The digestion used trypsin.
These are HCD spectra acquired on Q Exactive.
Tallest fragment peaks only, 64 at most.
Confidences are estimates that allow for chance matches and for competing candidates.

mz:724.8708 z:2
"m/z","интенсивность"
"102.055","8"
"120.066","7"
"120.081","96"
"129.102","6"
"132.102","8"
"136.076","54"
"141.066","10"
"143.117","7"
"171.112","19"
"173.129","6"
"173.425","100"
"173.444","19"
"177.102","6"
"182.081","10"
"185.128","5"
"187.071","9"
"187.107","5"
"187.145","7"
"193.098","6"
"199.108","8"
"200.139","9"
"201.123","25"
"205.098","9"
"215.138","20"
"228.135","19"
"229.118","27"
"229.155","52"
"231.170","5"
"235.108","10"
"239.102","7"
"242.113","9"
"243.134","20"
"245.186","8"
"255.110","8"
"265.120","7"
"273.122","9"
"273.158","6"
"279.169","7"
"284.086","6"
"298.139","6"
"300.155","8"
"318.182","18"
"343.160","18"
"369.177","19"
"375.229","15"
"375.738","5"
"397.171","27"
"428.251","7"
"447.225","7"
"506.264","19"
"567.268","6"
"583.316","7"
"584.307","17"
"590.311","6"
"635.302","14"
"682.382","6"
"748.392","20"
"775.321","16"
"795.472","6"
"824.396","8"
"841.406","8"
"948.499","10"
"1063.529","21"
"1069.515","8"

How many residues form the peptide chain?
Its length is 13 residues.

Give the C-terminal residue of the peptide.
Residue: lysine (K).

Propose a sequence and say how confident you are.
GTNLDSILEMLDK
Probability correct: 0.99
Not ruled out: none found

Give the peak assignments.
102.055 (immonium E), 129.102 (y1-H2O), 141.066 (b2-H2O), 255.110 (b3-H2O), 273.122 (b3), 369.177 (b4-NH3), 375.229 (y3), 506.264 (y4), 635.302 (y5), 748.392 (y6), 948.499 (y8), 1063.529 (y9)

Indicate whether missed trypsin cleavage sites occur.
Zero.

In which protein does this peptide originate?
Tryptophan synthase alpha chain, chloroplastic (TSA1, Q42529), residues 122 to 134 (not unique: other genes encoding it, 2).

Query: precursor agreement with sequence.
The computed m/z is 724.8687; the error is therefore +2.9 ppm.

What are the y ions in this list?
y3, y4, y5, y6, y8 and y9.